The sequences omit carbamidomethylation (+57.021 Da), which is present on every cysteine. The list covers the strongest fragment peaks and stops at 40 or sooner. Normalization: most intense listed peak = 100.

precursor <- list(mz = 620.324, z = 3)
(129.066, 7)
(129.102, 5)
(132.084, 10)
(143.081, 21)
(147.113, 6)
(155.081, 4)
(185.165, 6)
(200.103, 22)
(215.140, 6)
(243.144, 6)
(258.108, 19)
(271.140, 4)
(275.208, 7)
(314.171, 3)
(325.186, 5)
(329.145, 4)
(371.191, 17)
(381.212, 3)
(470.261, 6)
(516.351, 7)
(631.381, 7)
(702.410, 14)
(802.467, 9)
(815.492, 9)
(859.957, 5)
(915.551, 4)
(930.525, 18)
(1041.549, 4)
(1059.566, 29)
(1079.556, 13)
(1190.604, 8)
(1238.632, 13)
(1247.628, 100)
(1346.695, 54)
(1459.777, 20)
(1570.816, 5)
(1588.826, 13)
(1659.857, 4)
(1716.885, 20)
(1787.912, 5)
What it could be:
  AAGAELVGMEDLADQIKK	0.99
Modifications: none | Elemental formula: C79H135N21O28S | Calculated monoisotopic mass: 1857.9506 Da | Matched intensity: 84% | Precursor neutral mass: 1857.950 Da | Order taken from the database: Q15-I16
Matched peaks: 147.11 y1+, 275.21 y2+, 516.35 y4+, 631.38 y5+, 702.41 y6+, 815.49 y7+, 930.53 y8+, 1059.57 y9+, 1190.60 y10+, 1247.63 y11+, 1346.70 y12+, 1459.78 y13+, 1588.83 y14+, 1659.86 y15+, 1716.89 y16+, 1787.91 y17+, 143.08 b2+, 200.10 b3+, 271.14 b4+, 129.10 y1-H2O+, 1041.55 y9-H2O+, 1570.82 y14-H2O+, 243.14 a4+, 129.07 int(AG), 258.11 int(GAE), 314.17 int(AEL), 329.15 int(AGAE), 371.19 int(GAEL)

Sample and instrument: Tagged SARS-CoV-2 proteins expressed in human cells, affinity purified with interacting host proteins, digested and analysed by LC-MS/MS on a Q Exactive Plus; results processed with MaxQuant. Protease: trypsin. The spectra were recorded on Q Exactive Plus.